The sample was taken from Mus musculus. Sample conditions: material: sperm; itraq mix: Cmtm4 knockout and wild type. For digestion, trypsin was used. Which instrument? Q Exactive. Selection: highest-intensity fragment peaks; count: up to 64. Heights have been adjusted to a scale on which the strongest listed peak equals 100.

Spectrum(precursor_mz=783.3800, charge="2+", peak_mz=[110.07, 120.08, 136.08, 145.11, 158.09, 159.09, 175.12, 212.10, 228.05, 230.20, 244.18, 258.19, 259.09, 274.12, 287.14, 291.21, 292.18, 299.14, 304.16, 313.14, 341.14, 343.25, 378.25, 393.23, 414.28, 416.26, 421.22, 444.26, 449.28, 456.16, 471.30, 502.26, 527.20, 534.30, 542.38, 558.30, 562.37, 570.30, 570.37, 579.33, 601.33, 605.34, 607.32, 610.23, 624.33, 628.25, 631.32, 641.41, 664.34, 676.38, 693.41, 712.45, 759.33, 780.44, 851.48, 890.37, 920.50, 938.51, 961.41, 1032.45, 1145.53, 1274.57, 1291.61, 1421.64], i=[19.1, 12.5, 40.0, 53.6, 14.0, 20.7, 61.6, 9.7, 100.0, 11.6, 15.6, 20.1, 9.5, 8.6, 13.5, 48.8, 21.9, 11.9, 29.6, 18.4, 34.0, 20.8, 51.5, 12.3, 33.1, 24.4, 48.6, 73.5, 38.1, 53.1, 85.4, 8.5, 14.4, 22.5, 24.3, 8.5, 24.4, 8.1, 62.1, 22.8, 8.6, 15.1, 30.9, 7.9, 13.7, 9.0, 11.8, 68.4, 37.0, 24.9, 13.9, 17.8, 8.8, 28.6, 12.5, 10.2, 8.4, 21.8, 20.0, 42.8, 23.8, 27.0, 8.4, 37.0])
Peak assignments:
120.08: immonium F
136.08: immonium Y
145.11: intact tag
158.09: y1-NH3+
175.12: y1+
274.12: int(AAM)
287.14: y2-NH3+
292.18: b1+
304.16: y2+
393.23: a2+
421.22: b2+
534.30: b3+
605.34: b4+
676.38: b5+
759.33: y5+
890.37: y6+
961.41: y7+
1032.45: y8+
1145.53: y9+
1274.57: y10+
Best match: (itraq4)-FEIAAMYYEER (90%)
Modifications: an iTRAQ 4-plex tag on the N-terminus
Chemical formula: C69[13C]3H104N15[15N]O21S
Calculated mass: 1564.7354 Da
Explained intensity: 30%
Protein match: Cilia- and flagella-associated protein 70 (Cfap70, D3YVL2)
Residues: 650-660
Organism: Mus musculus
Precursor neutral mass: 1564.745 Da
Order not fixed by the main ion series: Y7-E9